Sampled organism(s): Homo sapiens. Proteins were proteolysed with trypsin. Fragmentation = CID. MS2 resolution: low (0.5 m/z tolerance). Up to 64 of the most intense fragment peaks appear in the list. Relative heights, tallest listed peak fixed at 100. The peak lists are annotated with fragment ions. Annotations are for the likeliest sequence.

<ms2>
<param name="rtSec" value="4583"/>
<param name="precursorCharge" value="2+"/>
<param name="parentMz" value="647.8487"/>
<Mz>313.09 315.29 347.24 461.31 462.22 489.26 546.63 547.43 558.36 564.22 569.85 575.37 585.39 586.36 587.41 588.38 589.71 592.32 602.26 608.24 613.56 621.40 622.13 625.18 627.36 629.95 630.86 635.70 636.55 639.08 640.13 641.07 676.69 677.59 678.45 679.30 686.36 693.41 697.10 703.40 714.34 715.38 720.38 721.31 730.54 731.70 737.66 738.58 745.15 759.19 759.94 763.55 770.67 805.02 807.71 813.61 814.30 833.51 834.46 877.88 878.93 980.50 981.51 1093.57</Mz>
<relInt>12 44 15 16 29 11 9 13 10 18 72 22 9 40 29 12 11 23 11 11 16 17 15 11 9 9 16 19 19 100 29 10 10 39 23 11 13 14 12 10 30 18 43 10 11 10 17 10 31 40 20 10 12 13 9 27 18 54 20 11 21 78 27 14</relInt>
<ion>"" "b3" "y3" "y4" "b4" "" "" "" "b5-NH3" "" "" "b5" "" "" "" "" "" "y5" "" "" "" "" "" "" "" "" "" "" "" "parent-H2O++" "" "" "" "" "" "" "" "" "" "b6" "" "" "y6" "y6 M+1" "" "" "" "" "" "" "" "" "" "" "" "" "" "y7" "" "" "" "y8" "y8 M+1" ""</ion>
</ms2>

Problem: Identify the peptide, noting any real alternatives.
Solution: SQVFLKMNSLQ
Reliability: 99%